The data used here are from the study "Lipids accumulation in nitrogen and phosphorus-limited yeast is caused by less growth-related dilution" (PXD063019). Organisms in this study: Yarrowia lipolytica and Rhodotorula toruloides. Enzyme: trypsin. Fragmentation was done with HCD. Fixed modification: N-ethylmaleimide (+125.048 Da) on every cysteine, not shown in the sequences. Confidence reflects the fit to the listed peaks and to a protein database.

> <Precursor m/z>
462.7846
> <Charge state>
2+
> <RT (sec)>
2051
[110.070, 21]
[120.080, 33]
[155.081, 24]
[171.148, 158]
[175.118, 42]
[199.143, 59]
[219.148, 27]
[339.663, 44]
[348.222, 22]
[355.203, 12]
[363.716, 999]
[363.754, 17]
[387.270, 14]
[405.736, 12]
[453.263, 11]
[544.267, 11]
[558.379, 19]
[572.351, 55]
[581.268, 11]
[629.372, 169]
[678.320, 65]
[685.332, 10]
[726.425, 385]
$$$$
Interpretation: VVPGGQIVR
Confidence: 99%
Mods: none | Calculated monoisotopic mass: 923.5553 Da | Neutral mass: 923.555 Da | Order taken from the database: G5-Q6, I7-V8
What each peak is: 175.118 = y1, 387.270 = y3, 572.351 = y5, 629.372 = y6, 726.425 = y7, 363.716 = y7^2, 199.143 = b2, 355.203 = y7-NH3^2, 171.148 = a2, 155.081 = int(PG)